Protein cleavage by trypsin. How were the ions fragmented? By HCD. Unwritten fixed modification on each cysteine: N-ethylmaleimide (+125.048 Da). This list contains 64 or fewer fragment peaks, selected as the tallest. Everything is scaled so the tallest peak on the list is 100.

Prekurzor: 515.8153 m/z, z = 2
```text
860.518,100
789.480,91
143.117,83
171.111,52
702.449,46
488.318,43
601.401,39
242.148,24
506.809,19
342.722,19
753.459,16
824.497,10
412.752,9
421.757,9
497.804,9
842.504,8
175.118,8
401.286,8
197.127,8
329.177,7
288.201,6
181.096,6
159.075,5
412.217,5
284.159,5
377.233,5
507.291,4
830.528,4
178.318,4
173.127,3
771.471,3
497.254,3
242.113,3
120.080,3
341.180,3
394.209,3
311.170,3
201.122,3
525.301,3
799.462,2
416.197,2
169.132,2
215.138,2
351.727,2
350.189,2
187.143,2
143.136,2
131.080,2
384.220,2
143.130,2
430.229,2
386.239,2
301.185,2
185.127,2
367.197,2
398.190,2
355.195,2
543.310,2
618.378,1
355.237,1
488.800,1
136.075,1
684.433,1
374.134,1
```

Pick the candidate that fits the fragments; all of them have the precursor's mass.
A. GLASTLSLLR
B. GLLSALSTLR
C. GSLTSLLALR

Best fit: A
Per candidate, the matched b and y ions number 14 for A, 4 for B and 2 for C.

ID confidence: 0.99
Assignments: y1+ 175.118, y2+ 288.201, y3+ 401.286, y4+ 488.318, y5+ 601.401, y6+ 702.449, y6++ 351.727, y7+ 789.480, y8+ 860.518, b2+ 171.111, b3+ 242.148, b4+ 329.177, b5+ 430.229, b6+ 543.310, y6-H2O+ 684.433, y6-H2O++ 342.722, y7-H2O+ 771.471, y7-H2O++ 386.239, y8-H2O+ 842.504, y8-H2O++ 421.757, b4-H2O+ 311.170, b5-H2O+ 412.217, b6-H2O+ 525.301, a2+ 143.117, a4+ 301.185, precursor-H2O++ 506.809, int AS-CO 131.080, int AS 159.075, int LS-CO 173.127, int LA 185.127, int TL-CO 187.143, int TL-H2O 197.127, int LS 201.122, int TL 215.138